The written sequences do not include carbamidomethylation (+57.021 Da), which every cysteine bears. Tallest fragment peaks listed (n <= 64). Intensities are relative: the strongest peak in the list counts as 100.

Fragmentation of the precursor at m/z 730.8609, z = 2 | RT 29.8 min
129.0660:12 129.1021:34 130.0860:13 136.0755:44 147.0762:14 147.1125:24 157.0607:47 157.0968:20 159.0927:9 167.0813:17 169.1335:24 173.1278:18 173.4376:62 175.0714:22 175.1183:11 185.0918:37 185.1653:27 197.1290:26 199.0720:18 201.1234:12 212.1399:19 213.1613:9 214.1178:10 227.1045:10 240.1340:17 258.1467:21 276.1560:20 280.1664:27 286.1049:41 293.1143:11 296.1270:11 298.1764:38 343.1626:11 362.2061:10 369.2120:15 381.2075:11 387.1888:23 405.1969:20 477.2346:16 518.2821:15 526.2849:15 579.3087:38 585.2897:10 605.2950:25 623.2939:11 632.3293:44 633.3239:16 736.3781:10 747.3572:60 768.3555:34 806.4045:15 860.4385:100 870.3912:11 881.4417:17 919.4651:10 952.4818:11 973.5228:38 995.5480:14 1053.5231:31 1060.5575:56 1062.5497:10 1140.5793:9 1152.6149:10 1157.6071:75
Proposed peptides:
- SSEPSILDNLEEK (confident)
Formula: C61H101N15O26 | Mass error: +2.1 ppm | Matched intensity: 61% | Bond coverage: 11 of 12 | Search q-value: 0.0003 | Protein's organism: Fusobacterium nucleatum | Measured neutral mass: 1459.707 Da | Order not shown by the fragments: none
Annotated peaks:
860.4385  y(7)
1157.6071  y(10)
747.3572  y(6)
1060.5575  y(9)
157.0607  b(2)-H2O
632.3293  y(5)
286.1049  b(3)-H2O
973.5228  y(8)
298.1764  internal PSI
579.3087  y(10)++
185.0918  internal PS
129.1021  y(1)-H2O
280.1664  internal PSI-H2O
147.1125  y(1)
387.1888  y(3)-H2O
175.0714  b(2)
258.1467  y(2)-H2O
157.0968  internal PS-CO
405.1969  y(3)
276.1560  y(2)
173.1278  internal SI-CO
167.0813  internal PS-H2O
518.2821  y(4)
526.2849  internal PSILD
147.0762  a(2)
130.0860  y(1)-NH3
201.1234  internal SI
343.1626  internal LDN
227.1045  internal EP
1140.5793  y(10)-NH3

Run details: The biological source of the sample is Fusobacterium nucleatum subsp. nucleatum ATCC 23726. Sample conditions: strain: ATCC 23726. The proteins underwent trypsin digestion. Mass spectrometer Orbitrap Fusion, fragmentation HCD.